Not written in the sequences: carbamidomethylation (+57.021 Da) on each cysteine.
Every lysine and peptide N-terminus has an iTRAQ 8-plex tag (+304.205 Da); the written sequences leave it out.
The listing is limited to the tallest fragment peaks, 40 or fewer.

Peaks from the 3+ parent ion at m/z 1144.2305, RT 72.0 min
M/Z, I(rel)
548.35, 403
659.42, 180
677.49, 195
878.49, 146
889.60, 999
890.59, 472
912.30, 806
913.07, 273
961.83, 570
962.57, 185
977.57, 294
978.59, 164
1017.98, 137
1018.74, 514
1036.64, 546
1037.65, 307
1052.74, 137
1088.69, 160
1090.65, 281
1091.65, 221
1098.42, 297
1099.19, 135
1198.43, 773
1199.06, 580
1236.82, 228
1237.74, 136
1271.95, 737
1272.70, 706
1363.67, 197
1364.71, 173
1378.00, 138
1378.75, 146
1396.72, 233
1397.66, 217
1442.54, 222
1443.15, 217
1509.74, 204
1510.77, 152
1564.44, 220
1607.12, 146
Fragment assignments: 548.35 y2+ +PK, 677.49 y3+ +E, 889.60 y5+ +PD, 1036.64 y6+ +F, 1236.82 y8+ +AE, 1396.72 y9+ +C, 1509.74 y10+ +L, 878.49 b4+, 977.57 b5+ +V, 1090.65 b6+ +L, 1363.67 b9+ +GTD, 912.30 b13++, 961.83 b14++ +V, 1017.98 b15++ +L, 1098.42 b16++ +C, 1198.43 b18++ +AE, 1271.95 b19++ +F, 1378.00 b21++ +PD, 1442.54 b22++ +E, 659.42 y3-H2O+, 1378.75 y9-H2O+, 890.59 y5+ M+1, 978.59 b5+ M+1, 1037.65 y6+ M+1, 1091.65 b6+ M+1, 1237.74 y8+ M+1, 1364.71 b9+ M+1, 1397.66 y9+ M+1, 1510.77 y10+ M+1
Proposed sequence: LCYHVLGTDQSEDVLCAEFPDEPK
Probability correct: 0.99
Elemental formula: C136[13C]14H232N36[15N]2O49S2; Error: +0.4 ppm; Intensity explained: 75%; Protein match: Prolyl endopeptidase (Prep, O70196); Protein positions: 210-233; Measured neutral mass: 3429.670 Da; Stretches of unproven order: L1-H4, G7-D9, Q10-D13, A17-E18, P20-D21, P23-K24

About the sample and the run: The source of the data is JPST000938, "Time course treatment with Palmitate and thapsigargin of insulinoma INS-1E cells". The biological material was derived from Rattus rattus. Sample conditions: material: INS-1E insulinoma cells; strain: INS-1E. Proteolysis was carried out with trypsin. Measured on LTQ Orbitrap Velos (CID). Expect fragment mass errors of up to 0.5 m/z.